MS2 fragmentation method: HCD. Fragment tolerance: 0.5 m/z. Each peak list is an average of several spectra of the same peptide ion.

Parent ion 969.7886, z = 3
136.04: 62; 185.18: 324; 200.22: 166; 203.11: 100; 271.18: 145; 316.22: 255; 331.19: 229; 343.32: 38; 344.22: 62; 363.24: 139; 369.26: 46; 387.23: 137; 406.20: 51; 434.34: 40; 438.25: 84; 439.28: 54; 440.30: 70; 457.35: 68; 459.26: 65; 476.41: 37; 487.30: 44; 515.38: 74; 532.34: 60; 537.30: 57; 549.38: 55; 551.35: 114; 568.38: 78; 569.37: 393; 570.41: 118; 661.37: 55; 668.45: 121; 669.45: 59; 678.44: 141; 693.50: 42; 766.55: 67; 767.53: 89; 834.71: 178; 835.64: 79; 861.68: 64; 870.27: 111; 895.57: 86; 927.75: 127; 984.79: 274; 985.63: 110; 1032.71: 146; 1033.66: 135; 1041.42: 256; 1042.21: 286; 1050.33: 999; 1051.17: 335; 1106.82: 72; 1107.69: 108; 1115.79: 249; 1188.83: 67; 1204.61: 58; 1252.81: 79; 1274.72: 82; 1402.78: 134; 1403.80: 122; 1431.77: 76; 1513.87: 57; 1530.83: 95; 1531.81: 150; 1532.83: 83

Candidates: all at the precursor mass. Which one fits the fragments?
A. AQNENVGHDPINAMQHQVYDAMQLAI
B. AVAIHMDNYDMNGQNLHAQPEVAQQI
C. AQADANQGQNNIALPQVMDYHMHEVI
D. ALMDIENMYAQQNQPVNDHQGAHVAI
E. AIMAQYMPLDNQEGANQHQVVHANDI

Choice E, AIMAQYMPLDNQEGANQHQVVHANDI. b and y ions matched: 3 for A, 4 for B, 4 for C, 6 for D and 16 for E.

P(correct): 99%
Fragment annotation: {"imm(Y)": 136.04, "b2": 185.18, "b3": 316.22, "y3-18": 343.32, "y3-17": 344.22, "b4-18": 369.26, "b4": 387.23, "a5": 487.30, "b5": 515.38, "y5-18": 551.35, "y5": 569.37, "y5 isotope": 570.41, "b6-17": 661.37, "y6": 668.45, "y6 isotope": 669.45, "b6": 678.44, "y14^2": 766.55, "y7": 767.53, "y8": 895.57, "y9": 1032.71, "y19^2": 1050.33, "y20^2": 1115.79, "y11": 1274.72, "y13": 1402.78, "y13 isotope": 1403.80, "y14-18": 1513.87, "y14": 1531.81, "y14 isotope": 1532.83}